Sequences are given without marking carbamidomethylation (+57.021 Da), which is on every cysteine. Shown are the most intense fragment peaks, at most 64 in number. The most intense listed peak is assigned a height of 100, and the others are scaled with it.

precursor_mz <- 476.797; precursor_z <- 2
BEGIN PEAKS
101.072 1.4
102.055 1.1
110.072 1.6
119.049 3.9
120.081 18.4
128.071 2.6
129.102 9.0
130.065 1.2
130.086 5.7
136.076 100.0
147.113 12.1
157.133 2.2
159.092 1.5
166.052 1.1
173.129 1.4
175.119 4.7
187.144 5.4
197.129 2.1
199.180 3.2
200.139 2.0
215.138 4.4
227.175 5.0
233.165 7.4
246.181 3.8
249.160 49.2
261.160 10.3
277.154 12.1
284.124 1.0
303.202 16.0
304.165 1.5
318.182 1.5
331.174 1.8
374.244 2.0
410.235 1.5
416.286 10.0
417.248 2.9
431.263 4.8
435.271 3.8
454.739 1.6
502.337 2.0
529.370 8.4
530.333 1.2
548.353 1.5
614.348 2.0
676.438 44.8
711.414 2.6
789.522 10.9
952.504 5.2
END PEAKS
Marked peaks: y1 +K 147.113; y2 +V 246.181; y3 +G 303.202; y4 +I 416.286; y5 +L 529.370; y6 +F 676.438; y7 +L 789.522; b2 +YL 277.154; y1-H2O 129.102; y1-NH3 130.086; a2 249.160; LI-CO internal 199.180; LI internal 227.175; LF-CO internal 233.165; LF internal 261.160; LFL internal 374.244; FLIG internal 431.263; imm(F) 120.081; imm(Y) 136.076
Proposed peptide: YLFLIGVK
Estimated probability: 0.99
Not ruled out: none in contention
Elemental formula: C49H77N9O10 | Explained intensity: 83% | Backbone bonds with an ion: 7 of 7 | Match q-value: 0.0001 | Organism: Danio rerio | Precursor neutral mass: 951.579 Da

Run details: The material is from Danio rerio. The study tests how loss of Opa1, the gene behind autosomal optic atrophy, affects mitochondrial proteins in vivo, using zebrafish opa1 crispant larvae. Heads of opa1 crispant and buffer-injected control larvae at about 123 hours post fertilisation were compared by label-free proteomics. Recorded for this sample: material: larval heads. Peptides were produced with trypsin as the protease. The measurements were made on Q Exactive. Charge deconvolution was applied to those fragments whose charge was readable.